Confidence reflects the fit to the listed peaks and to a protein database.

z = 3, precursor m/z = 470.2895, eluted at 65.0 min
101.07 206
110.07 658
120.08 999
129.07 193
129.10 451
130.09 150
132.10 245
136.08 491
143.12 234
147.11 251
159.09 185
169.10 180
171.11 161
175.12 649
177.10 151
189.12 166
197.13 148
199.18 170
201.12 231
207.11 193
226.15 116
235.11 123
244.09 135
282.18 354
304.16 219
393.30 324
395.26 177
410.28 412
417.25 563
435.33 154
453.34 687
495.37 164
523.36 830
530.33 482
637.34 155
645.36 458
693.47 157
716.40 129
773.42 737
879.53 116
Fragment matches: 175.12: y1 | 304.16: y2 | 417.25: y3 | 530.33: y4 | 645.36: y5 | 716.40: y6 | 773.42: y7 | 226.15: b2 | 410.28: b4 | 523.36: b5 | 693.47: b7 | 879.53: b9 | 197.13: b4-17(2+) | 495.37: a5 | 244.09: GAD internal | 282.18: PAI internal | 395.26: PAII internal
Top hit: KPAIIIGADLLER, 99%
Modifications: none
Monoisotopic mass: 1407.8449 Da
Matched intensity: 46%
Cleavages seen: 10 of 12
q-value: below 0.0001
Observed mass: 1407.847 Da
Stretches of unproven order: K1-P2, A3-I4

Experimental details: The sample originates from Drosophila melanogaster. Enzymatic digestion was performed using trypsin. How were the spectra acquired? On Q Exactive, using HCD.